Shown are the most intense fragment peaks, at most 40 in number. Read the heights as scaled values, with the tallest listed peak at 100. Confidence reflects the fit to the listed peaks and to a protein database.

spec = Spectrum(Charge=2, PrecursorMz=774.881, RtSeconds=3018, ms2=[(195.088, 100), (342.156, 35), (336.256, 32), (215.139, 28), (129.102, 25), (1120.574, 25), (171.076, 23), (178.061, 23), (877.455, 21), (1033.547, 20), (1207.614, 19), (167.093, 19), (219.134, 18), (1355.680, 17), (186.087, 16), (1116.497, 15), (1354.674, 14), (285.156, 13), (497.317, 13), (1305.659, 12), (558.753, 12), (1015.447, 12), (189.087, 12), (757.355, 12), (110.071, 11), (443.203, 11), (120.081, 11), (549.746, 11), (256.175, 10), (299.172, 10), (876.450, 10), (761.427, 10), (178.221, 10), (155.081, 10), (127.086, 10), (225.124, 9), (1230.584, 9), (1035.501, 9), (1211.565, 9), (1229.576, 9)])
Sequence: GHFTEEDKATITSL (confidence 99%)
Modified residues: none | Molecular formula: C67H105N17O25 | Calculated monoisotopic mass: 1547.7468 Da | Matched intensity: 57% | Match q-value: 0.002 | Precursor neutral mass: 1547.747 Da
Peak annotations: 219.13 y2, 1207.61 y11, 1354.67 y12, 195.09 b2, 342.16 b3, 443.20 b4, 1015.45 b9, 1116.50 b10, 558.75 b10^2, 1229.58 b11, 549.75 b10-18^2, 1211.57 b11-18, 167.09 a2, 171.08 internal-TS-18, 189.09 internal-TS, 215.14 internal-TI, 110.07 imm H, 120.08 imm F, 1230.58 b11+i, 1355.68 y12+i

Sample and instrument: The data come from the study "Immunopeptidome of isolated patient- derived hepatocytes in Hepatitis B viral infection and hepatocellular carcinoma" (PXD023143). Organism of origin: Homo sapiens. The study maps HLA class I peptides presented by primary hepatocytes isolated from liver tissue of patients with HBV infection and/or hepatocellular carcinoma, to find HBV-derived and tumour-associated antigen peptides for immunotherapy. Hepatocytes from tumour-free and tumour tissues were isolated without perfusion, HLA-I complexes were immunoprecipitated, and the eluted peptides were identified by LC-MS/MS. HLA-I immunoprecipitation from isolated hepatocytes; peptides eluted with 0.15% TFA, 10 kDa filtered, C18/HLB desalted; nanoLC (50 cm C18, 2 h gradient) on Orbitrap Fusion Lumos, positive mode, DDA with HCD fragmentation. Sample details: extract: HLA-I bound peptides (immunoprecipitation). Prep note: protease digestion skipped. Fragmentation by HCD; spectra measured on Orbitrap Fusion Lumos.